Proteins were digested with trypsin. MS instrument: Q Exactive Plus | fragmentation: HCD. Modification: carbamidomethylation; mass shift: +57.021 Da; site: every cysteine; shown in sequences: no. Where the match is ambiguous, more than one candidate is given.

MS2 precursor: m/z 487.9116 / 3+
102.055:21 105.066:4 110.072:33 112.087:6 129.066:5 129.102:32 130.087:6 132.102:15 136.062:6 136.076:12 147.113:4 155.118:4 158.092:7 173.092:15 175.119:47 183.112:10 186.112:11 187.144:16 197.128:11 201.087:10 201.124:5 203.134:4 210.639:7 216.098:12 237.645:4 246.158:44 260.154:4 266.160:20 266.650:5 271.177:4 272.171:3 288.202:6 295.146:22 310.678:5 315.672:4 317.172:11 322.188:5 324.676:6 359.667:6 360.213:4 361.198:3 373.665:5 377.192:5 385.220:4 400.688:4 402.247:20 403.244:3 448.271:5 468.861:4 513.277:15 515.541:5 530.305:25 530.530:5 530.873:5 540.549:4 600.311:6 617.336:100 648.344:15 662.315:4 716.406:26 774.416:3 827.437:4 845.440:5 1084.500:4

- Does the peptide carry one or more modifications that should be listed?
  Yep: phosphorylation on S3.

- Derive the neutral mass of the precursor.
  First m/z − 1.00728, then × 3: 1460.713 Da.

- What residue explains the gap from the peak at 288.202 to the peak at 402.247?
  The step is 114.045; asparagine (N) has residue mass 114.043 and matches it.

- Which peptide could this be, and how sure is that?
  HKS(ph)IAEVSQNLR - near certain, 99%

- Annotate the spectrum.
  y5 617.34, y1 175.12, H immonium 110.07, y6 716.41, y4 530.31, E immonium 102.06, b2 266.16, y3 402.25, int AE-CO 173.09, y4-NH3 513.28, b6-H3PO4 648.34, int SQ 216.10, int AE 201.09, y1-NH3 158.09, R-NH3 immonium 112.09, b6-H3PO4++ 324.68, y2 288.20, y5-NH3 600.31, y7 845.44, b6++ 373.67, b4-H3PO4 448.27, y7-H2O 827.44, y3-NH3 385.22, b5-H3PO4++ 260.15, y2-NH3 271.18

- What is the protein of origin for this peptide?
  Treslin (TICRR, Q7Z2Z1), residues 863 to 874.

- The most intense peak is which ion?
  The m/z 617.336 peak is y5, meaning the last 5 residues (SQNLR), charge 1+.

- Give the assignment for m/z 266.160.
  m/z 266.160 represents b2, namely the first 2 residues (HK), charge 1+.